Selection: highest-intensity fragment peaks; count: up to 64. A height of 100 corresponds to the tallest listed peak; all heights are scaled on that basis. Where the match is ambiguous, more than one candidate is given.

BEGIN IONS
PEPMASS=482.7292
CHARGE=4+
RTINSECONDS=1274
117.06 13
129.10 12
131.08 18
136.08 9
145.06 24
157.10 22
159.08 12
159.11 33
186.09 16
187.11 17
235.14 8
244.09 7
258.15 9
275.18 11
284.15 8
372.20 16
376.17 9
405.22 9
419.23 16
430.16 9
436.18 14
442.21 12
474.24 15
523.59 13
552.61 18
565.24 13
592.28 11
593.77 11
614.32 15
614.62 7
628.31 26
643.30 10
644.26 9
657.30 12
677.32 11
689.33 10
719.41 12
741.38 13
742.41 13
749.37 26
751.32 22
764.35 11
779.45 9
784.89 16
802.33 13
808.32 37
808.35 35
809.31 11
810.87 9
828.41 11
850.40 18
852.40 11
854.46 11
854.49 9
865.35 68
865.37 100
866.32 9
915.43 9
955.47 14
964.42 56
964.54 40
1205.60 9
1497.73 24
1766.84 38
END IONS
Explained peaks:
  275.18 y2 +QK
  628.31 y5 +SHE
  741.38 y6 +L
  854.49 y7 +L
  1497.73 y12
  749.37 y12²⁺
  784.89 y13²⁺ +A
  523.59 y13³⁺
  828.41 y14²⁺ +S
  552.61 y14³⁺
  145.06 b2 +SG
  419.23 y7-NH3²⁺
  1766.84 y15-NH3
  117.06 a2
Top hit: SGQSADREQDLLSHEQK
Conf.: 90%
PTMs: none; Elemental formula: C77H126N26O32; Organism: Pongo pygmaeus; Stretches of unproven order: S1-G2, D6-D10, S13-E15, Q16-K17

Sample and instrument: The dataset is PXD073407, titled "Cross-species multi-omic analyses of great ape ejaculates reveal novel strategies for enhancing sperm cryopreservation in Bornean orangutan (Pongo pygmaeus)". Organisms in this study: Pan troglodytes and Pongo pygmaeus. The digestion used trypsin. Spectra from Orbitrap Fusion.